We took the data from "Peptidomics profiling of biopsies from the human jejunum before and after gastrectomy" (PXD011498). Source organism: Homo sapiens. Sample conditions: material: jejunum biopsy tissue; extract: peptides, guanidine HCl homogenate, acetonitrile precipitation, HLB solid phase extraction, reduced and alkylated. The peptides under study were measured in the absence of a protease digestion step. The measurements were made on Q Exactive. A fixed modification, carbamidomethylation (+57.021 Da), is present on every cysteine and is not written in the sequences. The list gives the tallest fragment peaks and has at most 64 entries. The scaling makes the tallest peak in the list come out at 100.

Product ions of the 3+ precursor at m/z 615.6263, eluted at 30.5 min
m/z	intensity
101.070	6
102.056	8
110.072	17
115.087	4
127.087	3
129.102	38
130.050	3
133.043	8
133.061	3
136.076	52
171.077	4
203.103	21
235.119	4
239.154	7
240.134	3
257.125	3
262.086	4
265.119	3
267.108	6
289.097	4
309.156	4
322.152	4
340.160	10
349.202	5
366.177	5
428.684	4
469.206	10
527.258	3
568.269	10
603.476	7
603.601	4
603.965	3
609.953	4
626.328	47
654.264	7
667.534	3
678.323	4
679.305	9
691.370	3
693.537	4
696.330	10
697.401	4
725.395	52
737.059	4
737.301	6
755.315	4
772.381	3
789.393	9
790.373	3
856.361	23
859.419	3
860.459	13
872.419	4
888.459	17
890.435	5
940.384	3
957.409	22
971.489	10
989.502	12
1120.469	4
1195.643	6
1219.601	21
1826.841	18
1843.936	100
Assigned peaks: 203.103 -> y2 +PS, 340.160 -> y3 +H, 469.206 -> y4 +E, 568.269 -> y5 +V, 696.330 -> y6 +Q, 856.361 -> y7 +C, 428.684 -> y7 2+, 957.409 -> y8 +T, 1120.469 -> y9 +Y, 626.328 -> b6, 725.395 -> b7 +V, 888.459 -> b8 +Y, 989.502 -> b9 +T, 322.152 -> y3-H2O, 678.323 -> y6-H2O, 679.305 -> y6-NH3, 940.384 -> y8-NH3, 971.489 -> b9-H2O, 697.401 -> a7, 860.459 -> a8, 609.953 -> precursor-NH3 3+, 235.119 -> int HP, 262.086 -> int TC, 265.119 -> int YT, 267.108 -> int EH, 289.097 -> int CQ, 366.177 -> int VEH, 527.258 -> int PRSGE, 101.070 -> Q immonium, 102.056 -> E immonium, 110.072 -> H immonium, 133.043 -> C(cam) immonium, 136.076 -> Y immonium
Proposed sequence: VPRSGEVYTCQVEHPS
Assignment confidence: confident
Modified residues: only the fixed ones
Calculated monoisotopic mass: 1843.8523 Da
Error: +2.6 ppm
Bonds covered: 9 of 15
Observed mass: 1843.857 Da
Order not fixed by the main ion series: V1-E6, P15-S16